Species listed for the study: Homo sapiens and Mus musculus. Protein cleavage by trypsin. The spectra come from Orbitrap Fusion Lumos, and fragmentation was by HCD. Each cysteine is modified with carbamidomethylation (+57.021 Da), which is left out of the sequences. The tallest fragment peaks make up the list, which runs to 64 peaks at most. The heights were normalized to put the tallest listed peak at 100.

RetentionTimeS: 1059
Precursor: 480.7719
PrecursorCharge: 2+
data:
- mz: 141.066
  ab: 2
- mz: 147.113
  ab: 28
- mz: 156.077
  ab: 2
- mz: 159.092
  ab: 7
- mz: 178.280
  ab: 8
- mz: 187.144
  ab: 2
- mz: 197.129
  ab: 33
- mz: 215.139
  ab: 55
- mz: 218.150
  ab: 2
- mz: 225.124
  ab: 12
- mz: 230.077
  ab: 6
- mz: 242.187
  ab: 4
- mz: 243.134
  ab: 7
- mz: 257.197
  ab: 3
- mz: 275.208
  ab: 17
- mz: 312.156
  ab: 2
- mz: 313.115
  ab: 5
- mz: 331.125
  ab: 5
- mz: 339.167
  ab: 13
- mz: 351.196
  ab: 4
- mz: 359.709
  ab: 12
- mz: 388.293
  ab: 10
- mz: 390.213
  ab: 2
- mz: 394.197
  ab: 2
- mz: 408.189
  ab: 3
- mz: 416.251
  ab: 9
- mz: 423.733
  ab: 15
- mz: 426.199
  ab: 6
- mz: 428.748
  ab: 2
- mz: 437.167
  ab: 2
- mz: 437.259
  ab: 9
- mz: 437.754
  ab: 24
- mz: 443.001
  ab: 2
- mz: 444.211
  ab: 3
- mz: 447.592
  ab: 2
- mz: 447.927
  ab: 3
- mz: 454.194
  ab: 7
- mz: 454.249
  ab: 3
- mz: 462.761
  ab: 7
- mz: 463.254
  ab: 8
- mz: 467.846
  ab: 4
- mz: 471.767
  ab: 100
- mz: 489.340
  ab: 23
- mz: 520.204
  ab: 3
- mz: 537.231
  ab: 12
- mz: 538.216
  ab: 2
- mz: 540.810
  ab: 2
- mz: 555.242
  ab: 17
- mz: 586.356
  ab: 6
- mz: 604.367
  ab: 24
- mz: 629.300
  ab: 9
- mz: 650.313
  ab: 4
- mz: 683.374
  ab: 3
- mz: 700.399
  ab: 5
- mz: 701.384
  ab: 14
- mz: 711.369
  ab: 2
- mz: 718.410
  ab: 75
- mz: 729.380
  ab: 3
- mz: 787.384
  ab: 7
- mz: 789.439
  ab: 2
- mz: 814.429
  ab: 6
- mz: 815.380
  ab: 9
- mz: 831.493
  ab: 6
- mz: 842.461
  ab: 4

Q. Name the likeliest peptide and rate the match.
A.
1. ELNDTLKK (near certain, 99%)

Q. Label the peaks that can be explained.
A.
147.113	y1
215.139	a2
225.124	b2-H2O
230.077	internal ND
242.187	internal LK
243.134	b2
257.197	y2-H2O
275.208	y2
313.115	internal NDT-H2O
331.125	internal NDT
339.167	b3-H2O
351.196	y6-NH3 2+
359.709	y6 2+
388.293	y3
416.251	y7 2+
444.211	internal LNDT
454.194	b4-H2O
471.767	parent-H2O 2+
489.340	y4
555.242	b5-H2O
586.356	y5-H2O
604.367	y5
700.399	y6-H2O
701.384	y6-NH3
718.410	y6
814.429	b7
831.493	y7

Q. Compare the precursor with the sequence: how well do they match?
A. Computed m/z 480.7717, giving +0.5 ppm error.